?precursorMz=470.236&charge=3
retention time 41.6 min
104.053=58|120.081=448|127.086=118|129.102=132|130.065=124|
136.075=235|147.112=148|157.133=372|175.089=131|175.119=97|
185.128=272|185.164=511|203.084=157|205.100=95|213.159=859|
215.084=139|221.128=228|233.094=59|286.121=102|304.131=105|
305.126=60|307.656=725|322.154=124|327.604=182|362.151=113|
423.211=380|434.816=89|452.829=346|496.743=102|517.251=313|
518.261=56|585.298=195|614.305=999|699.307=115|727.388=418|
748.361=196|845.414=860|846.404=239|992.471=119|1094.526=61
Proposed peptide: IAMTFPYDSHVK (confident)
Intensity explained: 37% | Backbone bonds with an ion: 6 of 11 | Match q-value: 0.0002 | Source protein: Putative glycosyltransferase HOC1 (HOC1, P47124) | Observed mass: 1407.686 Da | Residues whose order the peaks leave open: I1-A2, M3-T4, D8-V11
Identified fragments:
104.053=58 = immonium M|120.081=448 = immonium F|127.086=118 = none|129.102=132 = y1-H2O|130.065=124 = none|
136.075=235 = immonium Y|147.112=148 = y1|157.133=372 = a2|175.089=131 = none|175.119=97 = none|
185.128=272 = b2|185.164=511 = none|203.084=157 = none|205.100=95 = none|213.159=859 = none|
215.084=139 = none|221.128=228 = none|233.094=59 = none|286.121=102 = int AMT-H2O|304.131=105 = int AMT|
305.126=60 = none|307.656=725 = none|322.154=124 = none|327.604=182 = none|362.151=113 = none|
423.211=380 = y7++|434.816=89 = none|452.829=346 = none|496.743=102 = y8++|517.251=313 = none|
518.261=56 = none|585.298=195 = y5|614.305=999 = none|699.307=115 = int PYDSHV|727.388=418 = none|
748.361=196 = y6|845.414=860 = y7|846.404=239 = none|992.471=119 = none|1094.526=61 = none

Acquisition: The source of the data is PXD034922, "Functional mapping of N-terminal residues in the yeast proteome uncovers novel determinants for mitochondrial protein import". This sample is of Saccharomyces cerevisiae origin. The digesting enzyme was trypsin. Spectra were acquired by HCD fragmentation; the instrument was Q Exactive.